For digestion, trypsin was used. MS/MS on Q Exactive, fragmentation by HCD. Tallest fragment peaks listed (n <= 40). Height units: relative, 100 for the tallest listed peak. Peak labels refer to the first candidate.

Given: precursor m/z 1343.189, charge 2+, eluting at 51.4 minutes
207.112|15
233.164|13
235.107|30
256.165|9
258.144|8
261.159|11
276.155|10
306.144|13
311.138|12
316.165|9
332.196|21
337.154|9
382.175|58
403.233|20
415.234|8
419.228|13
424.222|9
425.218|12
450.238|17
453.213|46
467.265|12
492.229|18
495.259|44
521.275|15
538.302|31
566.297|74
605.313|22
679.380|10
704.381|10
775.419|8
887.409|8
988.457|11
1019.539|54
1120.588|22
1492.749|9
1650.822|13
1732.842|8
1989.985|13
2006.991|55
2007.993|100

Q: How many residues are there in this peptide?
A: 26 residues.

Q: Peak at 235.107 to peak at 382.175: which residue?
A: The observed gap, 147.068, agrees with the residue mass of phenylalanine (F), 147.068.

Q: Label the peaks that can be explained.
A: 276.16 is y2 +EK, 492.23 is y4 +TD, 605.31 is y5 +I, 704.38 is y6 +V, 775.42 is y7 +A, 1019.54 is y9 +PF, 1120.59 is y10 +T, 1492.75 is y14, 1650.82 is y16 +GT, 2006.99 is y20, 235.11 is b2 +AY, 382.18 is b3 +F, 495.26 is b4 +I, 566.30 is b5 +A, 679.38 is b6 +I, 258.14 is y2-H2O, 207.11 is a2, 467.27 is a4, 538.30 is a5, 233.16 is int FI-CO, 261.16 is int FI, 311.14 is int YF, 316.17 is int PFA, 332.20 is int FIA, 415.23 is int PFAV, 424.22 is int YFI, 2007.99 is y20 isotope

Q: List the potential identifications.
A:
  AYFIAIPTSAGTGSEVTPFAVITDEK - 99%

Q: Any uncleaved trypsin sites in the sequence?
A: None present.

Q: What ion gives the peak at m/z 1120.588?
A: The signal at m/z 1120.588 is annotated y10: the last 10 residues (TPFAVITDEK), charge 1+.

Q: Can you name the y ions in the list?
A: y2, y4, y5, y6, y7, y9, y10, y14, y16 and y20.